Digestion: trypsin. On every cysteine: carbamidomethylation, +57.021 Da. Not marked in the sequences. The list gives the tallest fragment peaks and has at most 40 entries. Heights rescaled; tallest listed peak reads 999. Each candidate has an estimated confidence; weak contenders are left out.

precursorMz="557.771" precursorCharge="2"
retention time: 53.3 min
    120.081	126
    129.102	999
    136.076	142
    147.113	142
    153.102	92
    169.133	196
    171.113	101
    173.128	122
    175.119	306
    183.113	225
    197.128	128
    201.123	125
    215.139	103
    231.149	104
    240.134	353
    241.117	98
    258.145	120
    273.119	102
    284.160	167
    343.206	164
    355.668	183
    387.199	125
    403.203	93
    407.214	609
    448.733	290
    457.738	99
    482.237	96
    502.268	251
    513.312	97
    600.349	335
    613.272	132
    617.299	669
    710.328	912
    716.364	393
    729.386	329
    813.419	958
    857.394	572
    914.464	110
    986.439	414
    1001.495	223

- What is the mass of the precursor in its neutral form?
  A neutral mass of 1113.527 Da follows from (m/z − 1.00728) × 2.

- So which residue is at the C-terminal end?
  Arginine (R)

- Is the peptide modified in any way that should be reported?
  No.

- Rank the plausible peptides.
  KEFPMYSGR
P(correct): 0.99
Not ruled out: none found

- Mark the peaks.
    710.328 y6
  857.394 y7
  986.439 y8
  240.134 b2-18
  175.119 y1
  502.268 b4
  355.668 y6(2+)
  136.076 Imm-Y
  613.272 y5
  120.081 Imm-F
  387.199 b3-18
  258.145 b2
  241.117 b2-17
  482.237 y4

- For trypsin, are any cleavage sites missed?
  1 skipped, after K1.

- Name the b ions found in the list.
  b2 and b4.

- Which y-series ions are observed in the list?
  y1, y4, y5, y6, y7 and y8.